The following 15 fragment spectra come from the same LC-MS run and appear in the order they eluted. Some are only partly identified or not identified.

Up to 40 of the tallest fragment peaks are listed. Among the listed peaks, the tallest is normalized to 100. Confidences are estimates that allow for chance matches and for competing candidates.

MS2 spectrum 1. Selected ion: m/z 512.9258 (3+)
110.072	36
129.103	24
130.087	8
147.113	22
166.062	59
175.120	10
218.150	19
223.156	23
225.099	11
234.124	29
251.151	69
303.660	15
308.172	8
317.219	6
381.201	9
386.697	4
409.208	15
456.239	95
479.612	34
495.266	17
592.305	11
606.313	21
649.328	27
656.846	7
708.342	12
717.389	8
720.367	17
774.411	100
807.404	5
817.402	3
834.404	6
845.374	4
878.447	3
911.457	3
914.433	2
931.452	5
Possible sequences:
1) GEEKYLPELMAEK - high
Protein match: KH domain-containing, RNA-binding, signal transduction-associated protein 2 (Khdrbs2, Q9WU01)
Taxon: Mus musculus
Precursor neutral mass: 1535.756 Da
Fragment annotation:
- y1-H2O, 129.103
- y1-NH3, 130.087
- y1, 147.113
- b7(2+), 409.208
- b6, 720.367
- b7, 817.402
Probable second peptide in the scan: IHGGTNQVAK (2+, m/z 512.78): y2 218.150, b2 251.151, b3 308.172, y3 317.219, b7 708.342, y7 717.389, y8 774.411, b9 878.447

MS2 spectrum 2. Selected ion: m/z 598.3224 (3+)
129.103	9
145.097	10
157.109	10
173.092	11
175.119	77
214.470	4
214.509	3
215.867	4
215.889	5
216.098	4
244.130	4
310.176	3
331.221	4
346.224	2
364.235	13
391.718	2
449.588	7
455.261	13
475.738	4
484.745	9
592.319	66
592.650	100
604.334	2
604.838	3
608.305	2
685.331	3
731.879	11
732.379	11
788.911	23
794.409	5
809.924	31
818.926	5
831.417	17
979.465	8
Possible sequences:
1) TAAADRTPARPQPERR - high
Protein match: H1.10 linker histone (H1f10, A0A991ENW0)
Taxon: Mus musculus
Precursor neutral mass: 1791.945 Da
Fragment annotation:
- a2, 145.097
- y1-H2O, 157.109
- b2, 173.092
- y1, 175.119
- b3, 244.130
- y2, 331.221
- y6(2+), 391.718
- prec-H2O(3+), 592.319
- prec-NH3(3+), 592.650
- y10(2+), 604.334
- y10(2+) 13C, 604.838
- b14(2+), 731.879
- b14(2+) 13C, 732.379
- b15(2+), 809.924

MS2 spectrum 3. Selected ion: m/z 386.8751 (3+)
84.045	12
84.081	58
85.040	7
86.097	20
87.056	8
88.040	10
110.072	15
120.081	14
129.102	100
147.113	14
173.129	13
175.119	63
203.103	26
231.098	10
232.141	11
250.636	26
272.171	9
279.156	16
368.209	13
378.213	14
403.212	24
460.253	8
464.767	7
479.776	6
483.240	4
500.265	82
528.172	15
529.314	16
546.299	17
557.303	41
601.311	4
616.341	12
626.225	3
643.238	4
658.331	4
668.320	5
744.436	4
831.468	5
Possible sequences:
1) TEPSKSPGSLR - very high
Protein match: Transcription factor 20 (Tcf20, Q9EPQ8)
Taxon: Mus musculus
Precursor neutral mass: 1157.603 Da
Fragment annotation:
- imm E-H2O, 84.045
- imm K-NH3, 84.081
- imm L/I, 86.097
- y1, 175.119
- a2, 203.103
- b2, 231.098
- y9(2+), 464.767
- y5, 529.314
- y6, 616.341
- y7, 744.436
- y8, 831.468

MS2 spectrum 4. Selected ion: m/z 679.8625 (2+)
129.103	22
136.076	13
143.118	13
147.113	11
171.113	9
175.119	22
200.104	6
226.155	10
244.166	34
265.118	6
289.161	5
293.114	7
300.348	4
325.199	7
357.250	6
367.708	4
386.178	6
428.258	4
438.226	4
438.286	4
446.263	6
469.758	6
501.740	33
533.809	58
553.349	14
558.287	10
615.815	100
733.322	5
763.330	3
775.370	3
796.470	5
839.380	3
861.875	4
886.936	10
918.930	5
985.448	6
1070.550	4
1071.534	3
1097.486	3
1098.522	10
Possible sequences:
1) YENRDPARIPK - very high
Protein match: BCLAF1 and THRAP3 family member 3 (Bclaf3, A2AG58)
Taxon: Mus musculus
Precursor neutral mass: 1357.710 Da
Fragment annotation:
- y1-H2O, 129.103
- imm Y, 136.076
- y1, 147.113
- y2-H2O, 226.155
- y2, 244.166
- a2, 265.118
- b2, 293.114
- PAR internal, 325.199
- y3, 357.250
- NRD internal, 386.178
- PARI internal, 438.286
- b8(2+), 501.740
- y9(2+), 533.809
- b9(2+), 558.287
- y7, 796.470
- b8-NH3, 985.448

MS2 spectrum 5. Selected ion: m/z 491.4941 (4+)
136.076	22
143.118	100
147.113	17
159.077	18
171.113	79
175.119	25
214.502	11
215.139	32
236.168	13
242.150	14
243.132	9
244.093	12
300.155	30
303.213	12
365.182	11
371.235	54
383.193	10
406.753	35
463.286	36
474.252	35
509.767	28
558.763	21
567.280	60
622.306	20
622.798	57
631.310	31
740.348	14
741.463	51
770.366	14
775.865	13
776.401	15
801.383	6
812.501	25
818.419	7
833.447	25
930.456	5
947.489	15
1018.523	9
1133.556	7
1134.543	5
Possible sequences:
1) AVELASMQDANGSEEKRK - very high
Protein match: Mitotic deacetylase associated SANT domain protein (Mideas, E9Q2I4)
Taxon: Mus musculus
Precursor neutral mass: 1961.947 Da
Fragment annotation:
- a2, 143.118
- y1, 147.113
- AS internal, 159.077
- b2, 171.113
- EL-CO internal, 215.139
- EL internal, 243.132
- QD internal, 244.093
- b3, 300.155
- y2, 303.213
- y8(2+), 474.252
- y9(2+), 509.767
- y10-NH3(2+), 558.763
- y10(2+), 567.280
- y11-H2O(2+), 622.306
- y11-NH3(2+), 622.798
- y11(2+), 631.310
- y13(2+), 740.348
- y14(2+), 775.865
- y7, 833.447
- y8-NH3, 930.456
- y8, 947.489
- y9, 1018.523
- y10, 1133.556

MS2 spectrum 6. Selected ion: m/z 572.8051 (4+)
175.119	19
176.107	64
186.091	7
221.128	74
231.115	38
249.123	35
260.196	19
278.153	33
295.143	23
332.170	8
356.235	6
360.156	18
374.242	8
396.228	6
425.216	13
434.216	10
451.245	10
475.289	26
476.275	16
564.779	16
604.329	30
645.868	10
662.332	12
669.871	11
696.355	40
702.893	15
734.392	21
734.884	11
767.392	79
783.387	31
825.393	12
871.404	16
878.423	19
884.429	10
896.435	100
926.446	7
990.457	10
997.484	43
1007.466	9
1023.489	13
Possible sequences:
1) AIQRKPNPLANSNTSGYSELK - high
Protein match: E3 ubiquitin-protein ligase TRIP12 (Trip12, G5E870)
Taxon: Mus musculus
Precursor neutral mass: 2287.191 Da
Fragment annotation:
- y2, 260.196
- b7-NH3(2+), 396.228
- y4, 476.275
- b12(2+), 645.868
- y6, 696.355
- b13(2+), 702.893
- y7, 783.387
- y8, 884.429

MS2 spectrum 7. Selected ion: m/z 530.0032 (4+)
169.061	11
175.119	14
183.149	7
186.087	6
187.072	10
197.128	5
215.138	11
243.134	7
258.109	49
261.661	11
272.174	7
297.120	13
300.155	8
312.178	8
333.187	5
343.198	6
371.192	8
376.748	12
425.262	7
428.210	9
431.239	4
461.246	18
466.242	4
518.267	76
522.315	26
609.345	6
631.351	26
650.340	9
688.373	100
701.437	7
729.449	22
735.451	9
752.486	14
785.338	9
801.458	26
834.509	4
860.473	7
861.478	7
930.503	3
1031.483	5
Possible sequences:
1) EGQEDQGLTKDYGSSPLHR - high
Protein match: Polypyrimidine tract-binding protein 1 (Ptbp1, P17225)
Taxon: Mus musculus
Precursor neutral mass: 2115.984 Da
Fragment annotation:
- b2-H2O, 169.061
- y1, 175.119
- b2, 187.072
- y4(2+), 261.661
- b3-H2O, 297.120
- y2, 312.178
- y3, 425.262
- y4, 522.315
- y5, 609.345
- y9, 1031.483

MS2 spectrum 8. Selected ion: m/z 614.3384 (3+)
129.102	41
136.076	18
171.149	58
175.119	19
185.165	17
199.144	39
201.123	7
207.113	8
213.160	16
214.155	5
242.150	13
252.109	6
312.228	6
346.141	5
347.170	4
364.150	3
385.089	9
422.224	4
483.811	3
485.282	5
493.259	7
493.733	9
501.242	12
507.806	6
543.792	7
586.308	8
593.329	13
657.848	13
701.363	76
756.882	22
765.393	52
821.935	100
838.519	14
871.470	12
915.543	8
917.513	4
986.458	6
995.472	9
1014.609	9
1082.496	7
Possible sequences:
1) VVLQSEVASLRQNNQR - very high
Protein match: Signal-induced proliferation-associated 1-like protein 3 (Sipa1l3, G3X9J0)
Taxon: Mus musculus
Precursor neutral mass: 1839.993 Da
Fragment annotation:
- a2, 171.149
- y1, 175.119
- VL-CO internal, 185.165
- b2, 199.144
- SL internal, 201.123
- VL internal, 213.160
- LQ-CO internal, 214.155
- LQ internal, 242.150
- b3, 312.228
- SLRQ internal, 485.282
- y9(2+), 543.792
- y10(2+), 593.329
- y11(2+), 657.848
- y12(2+), 701.363
- y13-NH3(2+), 756.882
- y13(2+), 765.393
- y14(2+), 821.935
- y15(2+), 871.470
Probable second peptide in the scan: FSEMLEASSTK (2+, m/z 615.29): b3 364.150, y4 422.224, y5 493.259, y9 995.472

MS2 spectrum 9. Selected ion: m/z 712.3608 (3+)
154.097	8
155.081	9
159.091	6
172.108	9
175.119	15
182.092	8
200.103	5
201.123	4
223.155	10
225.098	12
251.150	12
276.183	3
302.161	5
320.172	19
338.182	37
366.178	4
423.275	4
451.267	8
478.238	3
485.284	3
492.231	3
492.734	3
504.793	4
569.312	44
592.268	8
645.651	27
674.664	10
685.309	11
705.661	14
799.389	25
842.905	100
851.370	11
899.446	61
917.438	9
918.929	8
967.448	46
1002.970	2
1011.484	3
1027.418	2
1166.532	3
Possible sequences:
1) ISHLSGSGSGDERVAFVNFR - high
Protein match: RNA-binding protein 15 (Rbm15, Q0VBL3)
Taxon: Mus musculus
Precursor neutral mass: 2134.061 Da
Fragment annotation:
- y1, 175.119
- b2, 201.123
- HL-CO internal, 223.155
- SH internal, 225.098
- HL internal, 251.150
- b3-H2O, 320.172
- b3, 338.182
- b4, 451.267
- y8(2+), 504.793
- y9(2+), 569.312
- y18(3+), 645.651
- y19(3+), 674.664
- y15(2+), 799.389
- y16(2+), 842.905
- y17(2+), 899.446
- y19(2+), 1011.484

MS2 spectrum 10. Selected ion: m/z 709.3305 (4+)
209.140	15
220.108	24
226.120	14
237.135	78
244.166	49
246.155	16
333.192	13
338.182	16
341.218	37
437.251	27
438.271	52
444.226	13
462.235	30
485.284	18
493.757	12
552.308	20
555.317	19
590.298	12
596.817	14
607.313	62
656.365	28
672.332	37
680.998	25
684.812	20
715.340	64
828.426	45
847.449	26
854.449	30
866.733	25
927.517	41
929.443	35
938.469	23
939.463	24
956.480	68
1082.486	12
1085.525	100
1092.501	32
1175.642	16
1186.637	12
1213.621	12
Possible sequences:
1) VHTGFEWNKYNQTHYDFDNPPPK - high
Protein match: Splicing factor Cactin (Cactin, Q9CS00)
Taxon: Mus musculus
Precursor neutral mass: 2833.293 Da
Fragment annotation:
- a2, 209.140
- b2, 237.135
- y2, 244.166
- b3, 338.182
- y3, 341.218
- y4, 438.271
- y21(3+), 866.733
- y8, 929.443
- y9, 1092.501

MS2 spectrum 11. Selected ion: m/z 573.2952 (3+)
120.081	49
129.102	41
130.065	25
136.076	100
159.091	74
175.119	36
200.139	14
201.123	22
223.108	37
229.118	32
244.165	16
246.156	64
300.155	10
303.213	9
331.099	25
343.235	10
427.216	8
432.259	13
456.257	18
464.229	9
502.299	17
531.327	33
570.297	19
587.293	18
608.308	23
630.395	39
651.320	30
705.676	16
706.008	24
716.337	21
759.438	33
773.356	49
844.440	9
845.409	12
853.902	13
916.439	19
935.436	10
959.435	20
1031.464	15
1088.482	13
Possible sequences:
1) RGLEMEGWEVVERK - very high
Protein match: DnaJ homolog subfamily C member 11 (Dnajc11, Q5U458)
Taxon: Mus musculus
Precursor neutral mass: 1716.864 Da
Fragment annotation:
- y1-H2O, 129.102
- imm W, 159.091
- GLE internal, 300.155
- y2, 303.213
- y3, 432.259
- b4, 456.257
- y4, 531.327
- b5, 587.293
- y5, 630.395
- b6, 716.337
- y6, 759.438
- b7, 773.356
- b8, 959.435
- b9, 1088.482

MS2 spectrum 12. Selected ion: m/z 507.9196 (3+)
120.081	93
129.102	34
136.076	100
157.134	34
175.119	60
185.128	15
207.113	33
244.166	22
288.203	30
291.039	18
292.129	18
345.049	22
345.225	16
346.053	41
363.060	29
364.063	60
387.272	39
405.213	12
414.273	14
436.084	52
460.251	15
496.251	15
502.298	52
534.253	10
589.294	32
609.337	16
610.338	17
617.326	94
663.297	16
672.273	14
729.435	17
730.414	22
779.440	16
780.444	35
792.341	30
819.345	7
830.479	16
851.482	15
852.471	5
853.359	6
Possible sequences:
1) KFEEEELDDVLR - very high
Protein match: Probable JmjC domain-containing histone demethylation protein 2C (Jmjd1c, Q69ZK6)
Taxon: Mus musculus
Precursor neutral mass: 1520.737 Da
Fragment annotation:
- imm F, 120.081
- y1, 175.119
- y2, 288.203
- y3, 387.272
- b3, 405.213
- y4, 502.298
- b4, 534.253
- y5, 617.326
- b5, 663.297
- y6, 730.414
- b6, 792.341
Probable second peptide in the scan: DHQYQFLEDAVR (3+, m/z 507.58): y3 345.225, y4 460.251, y5 589.294, b5 672.273, b6 819.345

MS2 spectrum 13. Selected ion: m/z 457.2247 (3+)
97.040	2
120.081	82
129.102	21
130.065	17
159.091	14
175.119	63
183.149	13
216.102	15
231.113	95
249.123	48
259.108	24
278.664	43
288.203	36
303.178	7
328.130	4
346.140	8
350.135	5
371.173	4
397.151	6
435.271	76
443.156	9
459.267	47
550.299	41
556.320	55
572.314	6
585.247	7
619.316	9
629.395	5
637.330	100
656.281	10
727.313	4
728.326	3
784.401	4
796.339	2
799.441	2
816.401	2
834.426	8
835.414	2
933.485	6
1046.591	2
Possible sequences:
1) APWWDASPGVQR - very high
Protein match: Nuclear receptor subfamily 0 group B member 1 (Nr0b1, Q61066)
Taxon: Mus musculus
Precursor neutral mass: 1368.652 Da
Fragment annotation:
- imm W, 159.091
- y1, 175.119
- y5(2+), 278.664
- y2, 303.178
- y4, 459.267
- y5, 556.320
- PWWD internal, 585.247
- b5, 656.281
- b6, 727.313
- b7-H2O, 796.339

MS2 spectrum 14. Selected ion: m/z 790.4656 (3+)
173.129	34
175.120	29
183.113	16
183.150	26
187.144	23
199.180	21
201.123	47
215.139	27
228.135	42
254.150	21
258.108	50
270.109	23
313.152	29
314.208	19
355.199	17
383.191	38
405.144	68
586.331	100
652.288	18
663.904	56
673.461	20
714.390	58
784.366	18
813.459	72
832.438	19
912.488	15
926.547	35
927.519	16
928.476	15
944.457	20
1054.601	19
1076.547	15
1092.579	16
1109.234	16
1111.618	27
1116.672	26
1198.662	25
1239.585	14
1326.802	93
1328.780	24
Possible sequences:
1) LNGQGLVFTLPLTDQVSVIKVK - low
Precursor neutral mass: 2368.375 Da
Fragment annotation:
- b2, 228.135
- y12(2+), 663.904
- y6, 673.461
- b9-H2O, 912.488
- y10, 1116.672
- y12, 1326.802

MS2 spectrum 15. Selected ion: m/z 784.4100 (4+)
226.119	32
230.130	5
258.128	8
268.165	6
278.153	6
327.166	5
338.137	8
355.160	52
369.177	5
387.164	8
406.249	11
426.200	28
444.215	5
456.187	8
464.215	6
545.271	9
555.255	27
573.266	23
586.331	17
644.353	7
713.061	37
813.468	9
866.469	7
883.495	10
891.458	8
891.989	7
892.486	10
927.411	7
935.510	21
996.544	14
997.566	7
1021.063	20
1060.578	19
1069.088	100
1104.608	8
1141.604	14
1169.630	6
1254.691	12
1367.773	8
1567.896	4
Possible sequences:
1) WAESVPQEAPGLSNTSLIILHQLEDKMK - very high
Protein match: Nuclear pore complex protein Nup133 (Nup133, Q8R0G9)
Taxon: Mus musculus
Precursor neutral mass: 3133.611 Da
Fragment annotation:
- PQ internal, 226.119
- a2, 230.130
- b2, 258.128
- PGL internal, 268.165
- y2, 278.153
- PQE internal, 355.160
- b3, 387.164
- y3, 406.249
- PQEA internal, 426.200
- b4-H2O, 456.187
- a5, 545.271
- b5-H2O, 555.255
- b5, 573.266
- y19(3+), 713.061
- y7, 891.458
- y15(2+), 891.989
- y15(2+) 13C, 892.486
- b8, 927.411
- y16(2+), 935.510
- y19-NH3(2+), 1060.578
- y19(2+), 1069.088
- y20(2+), 1104.608
- y9, 1141.604
- y10, 1254.691
- y11, 1367.773
- y13, 1567.896

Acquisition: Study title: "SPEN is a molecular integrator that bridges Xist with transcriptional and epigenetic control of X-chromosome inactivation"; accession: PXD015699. The analysed material came from Mus musculus. Recorded for this sample: material: nuclear extract; extract: GFP-trap immunoprecipitate. Peptides were produced with trypsin as the protease. Mass spectrometer Q Exactive HF-X, fragmentation HCD.